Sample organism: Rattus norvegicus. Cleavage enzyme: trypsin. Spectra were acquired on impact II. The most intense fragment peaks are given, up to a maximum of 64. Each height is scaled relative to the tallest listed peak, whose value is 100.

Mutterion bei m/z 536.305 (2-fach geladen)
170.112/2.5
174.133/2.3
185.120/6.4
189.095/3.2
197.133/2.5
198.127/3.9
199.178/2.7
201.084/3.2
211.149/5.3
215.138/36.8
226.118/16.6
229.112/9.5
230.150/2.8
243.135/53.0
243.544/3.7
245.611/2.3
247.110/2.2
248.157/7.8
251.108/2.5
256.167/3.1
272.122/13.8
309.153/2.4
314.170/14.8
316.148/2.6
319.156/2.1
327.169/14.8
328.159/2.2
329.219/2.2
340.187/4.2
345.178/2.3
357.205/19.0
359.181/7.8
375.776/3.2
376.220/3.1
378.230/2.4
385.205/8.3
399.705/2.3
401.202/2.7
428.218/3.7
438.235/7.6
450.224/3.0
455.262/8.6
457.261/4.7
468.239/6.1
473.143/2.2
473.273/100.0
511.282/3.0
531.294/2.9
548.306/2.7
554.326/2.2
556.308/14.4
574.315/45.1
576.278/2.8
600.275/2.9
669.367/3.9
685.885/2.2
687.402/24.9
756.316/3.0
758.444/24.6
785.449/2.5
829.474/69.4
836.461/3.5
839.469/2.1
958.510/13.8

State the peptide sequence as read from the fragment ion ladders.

Neutral precursor mass: 1070.595 Da, from m/z 536.305 at charge 2+.

The y ladder begins at 19.018 (water plus a proton) and is read from the C-terminus:
y2 248.157: +229.139 = a mass that would fit K + T
y3 376.220: +128.063 = Q
y4 473.273: +97.053 = P
y5 574.315: +101.042 = T
y6 687.402: +113.087 = L/I
y7 758.444: +71.042 = A
y8 829.474: +71.030 = A
y9 958.510: +129.036 = E
Last y ion to whole peptide (MH+): 113.09 = L/I

b ladder, starting at 1.007 for a proton, read from the N-terminus:
b2 243.135: +242.128 = a mass that would fit E + L/I, or K + N
b3 314.170: +71.035 = A
b4 385.205: +71.035 = A

Putting the steps together: LEAALTPQ<229.139>. This is not a full sequence. Read L as L or I.

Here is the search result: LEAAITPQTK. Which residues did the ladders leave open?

229.139 Da is TK, whose residues add up to 229.143.
Whole peptide: calculated 1070.597 Da, measured 1070.595.

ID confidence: 99%
Peak annotations: 201.08 [internal-EA]; 215.14 [a2]; 226.12 [internal-PQ]; 230.15 [y2-H2O]; 243.14 [b2]; 248.16 [y2]; 272.12 [internal-EAA]; 314.17 [b3]; 376.22 [y3]; 385.21 [b4]; 455.26 [y4-H2O]; 473.27 [y4]; 556.31 [y5-H2O]; 574.32 [y5]; 687.40 [y6]; 758.44 [y7]; 829.47 [y8]; 958.51 [y9]